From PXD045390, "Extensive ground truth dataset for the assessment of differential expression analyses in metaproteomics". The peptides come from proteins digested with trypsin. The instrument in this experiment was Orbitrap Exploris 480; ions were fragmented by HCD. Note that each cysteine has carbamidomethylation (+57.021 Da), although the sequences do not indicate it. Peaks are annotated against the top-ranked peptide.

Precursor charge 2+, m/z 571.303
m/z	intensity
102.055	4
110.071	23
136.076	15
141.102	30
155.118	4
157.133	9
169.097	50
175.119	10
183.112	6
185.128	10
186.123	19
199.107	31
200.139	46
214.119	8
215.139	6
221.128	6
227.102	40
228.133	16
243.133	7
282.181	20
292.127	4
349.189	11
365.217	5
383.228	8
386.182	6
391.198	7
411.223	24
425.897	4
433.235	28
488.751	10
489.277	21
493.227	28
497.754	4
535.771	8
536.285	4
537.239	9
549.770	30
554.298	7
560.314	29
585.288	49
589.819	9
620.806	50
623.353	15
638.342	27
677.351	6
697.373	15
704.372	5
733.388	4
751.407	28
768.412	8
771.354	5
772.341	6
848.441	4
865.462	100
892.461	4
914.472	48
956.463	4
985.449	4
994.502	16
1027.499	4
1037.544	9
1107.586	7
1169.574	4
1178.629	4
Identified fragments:
175.119,y1 +R
623.353,y5
751.407,y6 +Q
914.472,y7 +Y
228.133,b2 +NL
391.198,b3 +Y
733.388,y6-H2O
848.441,b7-H2O
200.139,a2
136.076,imm. Y
Top candidate: NLYQSFLTR (confidence 0.99)
Modifications: none
Chemical formula: C52H80N14O15
Theoretical neutral mass: 1140.5928 Da
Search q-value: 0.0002
Order not shown by the fragments: N1-L2, S5-T8
Likely also present: NVGHEPHVDLAALPEPALEPAHAGSGIR (5+), giving b2 214.119, y5 489.277, b5 537.239, y6 560.314, y7 697.373, y8 768.412, b7 771.354, y9 865.462, b9 985.449, y10 994.502, y11 1107.586, b11 1169.574, y12 1178.629